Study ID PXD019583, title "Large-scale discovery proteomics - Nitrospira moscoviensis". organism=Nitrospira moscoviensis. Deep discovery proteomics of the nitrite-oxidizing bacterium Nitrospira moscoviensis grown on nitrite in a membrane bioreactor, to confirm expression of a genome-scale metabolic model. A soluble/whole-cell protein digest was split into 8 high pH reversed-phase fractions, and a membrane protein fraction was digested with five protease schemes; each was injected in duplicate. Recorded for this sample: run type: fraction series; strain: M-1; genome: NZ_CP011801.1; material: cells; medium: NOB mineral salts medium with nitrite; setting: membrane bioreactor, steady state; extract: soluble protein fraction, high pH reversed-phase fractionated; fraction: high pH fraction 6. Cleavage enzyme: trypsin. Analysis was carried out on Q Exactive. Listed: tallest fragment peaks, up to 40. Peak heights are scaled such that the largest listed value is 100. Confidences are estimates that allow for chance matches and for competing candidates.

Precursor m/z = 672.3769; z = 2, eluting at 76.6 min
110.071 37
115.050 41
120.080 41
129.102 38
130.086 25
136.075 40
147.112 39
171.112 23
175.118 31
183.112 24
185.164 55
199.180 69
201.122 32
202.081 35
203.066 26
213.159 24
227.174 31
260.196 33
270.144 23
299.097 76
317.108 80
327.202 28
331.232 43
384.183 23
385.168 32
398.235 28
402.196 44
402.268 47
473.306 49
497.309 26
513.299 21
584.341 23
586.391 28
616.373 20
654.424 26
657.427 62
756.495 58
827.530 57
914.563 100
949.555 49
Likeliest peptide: GGSDLSAVALAAALK - secure
Modifications: none | Molecular formula: C58H102N16O20 | Monoisotopic mass: 1342.7456 Da | Mass error: -4.7 ppm | Intensity explained: 59% | From protein: Aspartokinase (lysC, A0A0K2GIY5) | Species: Nitrospira moscoviensis | Observed mass: 1342.739 Da | Order not fixed by the main ion series: none
Labelled peaks: 914.56 (y10), 317.11 (b4), 299.10 (b4-H2O), 657.43 (y7), 756.50 (y8), 827.53 (y9), 473.31 (y5), 402.27 (y4), 331.23 (y3), 115.05 (b2), 147.11 (y1), 129.10 (y1-H2O), 202.08 (b3), 260.20 (y2), 201.12 (internal LS), 586.39 (y6), 327.20 (internal ALAA), 203.07 (internal SD), 130.09 (y1-NH3), 183.11 (internal LS-H2O), 171.11 (internal AV)